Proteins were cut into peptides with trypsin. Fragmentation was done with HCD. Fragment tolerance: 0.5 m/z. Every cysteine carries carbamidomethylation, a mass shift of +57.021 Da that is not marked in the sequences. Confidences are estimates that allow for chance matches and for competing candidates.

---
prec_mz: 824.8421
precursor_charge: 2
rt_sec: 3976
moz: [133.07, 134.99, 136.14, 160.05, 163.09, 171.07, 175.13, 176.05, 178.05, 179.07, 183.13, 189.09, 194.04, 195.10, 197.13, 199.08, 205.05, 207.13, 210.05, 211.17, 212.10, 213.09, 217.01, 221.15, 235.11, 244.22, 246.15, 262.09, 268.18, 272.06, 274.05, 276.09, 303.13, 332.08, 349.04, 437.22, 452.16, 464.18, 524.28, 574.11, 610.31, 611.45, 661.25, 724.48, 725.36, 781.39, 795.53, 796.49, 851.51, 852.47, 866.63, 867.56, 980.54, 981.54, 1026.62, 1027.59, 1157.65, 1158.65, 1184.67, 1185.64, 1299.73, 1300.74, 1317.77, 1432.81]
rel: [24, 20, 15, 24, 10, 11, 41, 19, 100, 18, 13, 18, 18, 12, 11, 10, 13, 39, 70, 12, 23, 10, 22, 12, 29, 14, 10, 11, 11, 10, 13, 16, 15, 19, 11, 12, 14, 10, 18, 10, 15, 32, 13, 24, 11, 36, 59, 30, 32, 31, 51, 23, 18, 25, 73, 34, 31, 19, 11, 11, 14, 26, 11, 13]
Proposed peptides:
- SEDCMCAALSSYVR (secure)
Modified residues: only the fixed ones
Chemical formula: C65H105N19O25S3
Calculated monoisotopic mass: 1647.6691 Da
Bond coverage: 12 of 13
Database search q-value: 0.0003
Measured neutral mass: 1647.670 Da
Order not fixed by the main ion series: Y12-V13
Ion assignments:
136.14	imm Y
175.13	y1
189.09	a2
199.08	b2-18
332.08	b3
437.22	y3
464.18	a4
524.28	y4
611.45	y5
724.48	y6
725.36	y6 13C
781.39	y13^2+
795.53	y7
796.49	y7 13C
866.63	y8
867.56	y8 13C
1026.62	y9
1027.59	y9 13C
1157.65	y10
1158.65	y10 13C
1317.77	y11
1432.81	y12